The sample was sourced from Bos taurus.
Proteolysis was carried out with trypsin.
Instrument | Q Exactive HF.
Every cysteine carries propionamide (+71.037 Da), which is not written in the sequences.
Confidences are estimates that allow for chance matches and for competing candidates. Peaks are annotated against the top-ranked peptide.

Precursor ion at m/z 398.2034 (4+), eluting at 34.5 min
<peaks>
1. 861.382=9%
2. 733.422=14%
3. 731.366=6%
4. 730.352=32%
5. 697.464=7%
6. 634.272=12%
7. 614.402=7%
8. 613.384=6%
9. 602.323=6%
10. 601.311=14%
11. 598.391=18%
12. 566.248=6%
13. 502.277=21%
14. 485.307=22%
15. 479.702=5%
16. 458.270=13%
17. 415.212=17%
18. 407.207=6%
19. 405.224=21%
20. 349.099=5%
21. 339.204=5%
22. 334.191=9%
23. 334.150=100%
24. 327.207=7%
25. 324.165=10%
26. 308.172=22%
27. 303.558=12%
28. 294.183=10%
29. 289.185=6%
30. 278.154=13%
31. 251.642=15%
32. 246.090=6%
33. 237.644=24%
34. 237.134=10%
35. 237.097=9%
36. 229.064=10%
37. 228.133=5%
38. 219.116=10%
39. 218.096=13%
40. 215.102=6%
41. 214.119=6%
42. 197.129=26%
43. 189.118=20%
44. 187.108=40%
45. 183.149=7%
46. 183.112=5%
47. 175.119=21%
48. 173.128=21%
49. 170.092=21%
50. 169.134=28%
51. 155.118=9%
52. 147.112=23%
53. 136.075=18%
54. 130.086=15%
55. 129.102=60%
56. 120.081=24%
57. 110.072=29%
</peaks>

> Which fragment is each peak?
y1+ +K 147.11
y2+ +M 278.15
y3+ +H 415.21
y5+ +SV 601.31
y6+ +E 730.35
b2+ +VH 237.13
b3+ +A 308.17
b4+ +P 405.22
b5+ +P 502.28
b5++ 251.64
y1-H2O+ 129.10
y1-NH3+ 130.09
int. SVH 324.17
imm H 110.07

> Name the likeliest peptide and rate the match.
VHAPPINMESVHMK, almost certain

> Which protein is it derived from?
Coatomer subunit delta (ARCN1, P53619), residues 264 to 277.

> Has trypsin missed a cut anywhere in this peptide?
Zero.

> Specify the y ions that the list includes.
y1, y2, y3, y5 and y6.

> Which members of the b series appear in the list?
b2, b3, b4 and b5.